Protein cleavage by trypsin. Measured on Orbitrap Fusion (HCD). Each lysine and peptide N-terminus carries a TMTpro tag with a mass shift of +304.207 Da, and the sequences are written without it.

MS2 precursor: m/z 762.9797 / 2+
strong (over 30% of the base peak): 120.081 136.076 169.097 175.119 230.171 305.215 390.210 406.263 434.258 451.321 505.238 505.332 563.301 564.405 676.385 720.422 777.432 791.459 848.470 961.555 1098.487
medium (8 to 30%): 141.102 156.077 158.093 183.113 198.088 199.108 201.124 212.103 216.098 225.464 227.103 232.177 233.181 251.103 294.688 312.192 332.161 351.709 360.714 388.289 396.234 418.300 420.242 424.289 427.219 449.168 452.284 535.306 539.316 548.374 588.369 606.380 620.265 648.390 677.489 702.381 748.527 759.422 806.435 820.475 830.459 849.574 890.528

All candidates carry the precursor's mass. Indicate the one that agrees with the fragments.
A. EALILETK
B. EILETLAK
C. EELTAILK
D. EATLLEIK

C. Looking at matched b and y ions, we get 2 for A, 3 for B, 11 for C and 4 for D.

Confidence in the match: 99%
Peak labels: 451.321 [y1]; 564.405 [y2]; 677.489 [y3]; 748.527 [y4]; 849.574 [y5]; 434.258 [b1]; 563.301 [b2]; 676.385 [b3]; 777.432 [b4]; 848.470 [b5]; 961.555 [b6]; 759.422 [b4-H2O]; 830.459 [b5-H2O]; 406.263 [a1]; 535.306 [a2]; 648.390 [a3]; 820.475 [a5]; 305.215 [cleaved tag]